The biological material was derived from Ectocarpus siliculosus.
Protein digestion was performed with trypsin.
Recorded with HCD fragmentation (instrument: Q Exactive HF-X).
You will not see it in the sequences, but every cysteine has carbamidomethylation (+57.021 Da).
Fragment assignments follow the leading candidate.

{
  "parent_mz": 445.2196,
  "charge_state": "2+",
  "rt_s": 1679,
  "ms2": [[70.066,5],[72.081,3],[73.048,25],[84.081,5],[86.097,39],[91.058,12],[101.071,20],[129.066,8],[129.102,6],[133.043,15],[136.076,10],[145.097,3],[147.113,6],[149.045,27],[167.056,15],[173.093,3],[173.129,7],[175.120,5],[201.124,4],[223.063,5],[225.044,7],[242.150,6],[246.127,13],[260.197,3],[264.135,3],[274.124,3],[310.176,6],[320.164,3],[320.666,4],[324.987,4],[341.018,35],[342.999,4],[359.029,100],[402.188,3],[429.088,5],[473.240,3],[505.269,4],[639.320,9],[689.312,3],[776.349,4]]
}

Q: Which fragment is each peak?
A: 84.081: imm. K-NH3, 86.097: imm. L/I, 129.102: y1-H2O, 136.076: imm. Y, 147.113: y1, 173.129: a2, 201.124: b2, 310.176: y2, 473.240: y3, 689.312: y5, 776.349: y6

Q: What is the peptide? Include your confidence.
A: LSSEYYK 99%

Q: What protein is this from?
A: 26S proteasome subunit like protein (Esi_0280_0027, D7FUW8), residues 157 to 163.

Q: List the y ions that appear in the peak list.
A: y1, y2, y3, y5 and y6.

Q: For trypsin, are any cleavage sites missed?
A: Zero.

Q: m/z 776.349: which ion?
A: m/z 776.349 is due to y6, that is, the last 6 residues (SSEYYK), charge 1+.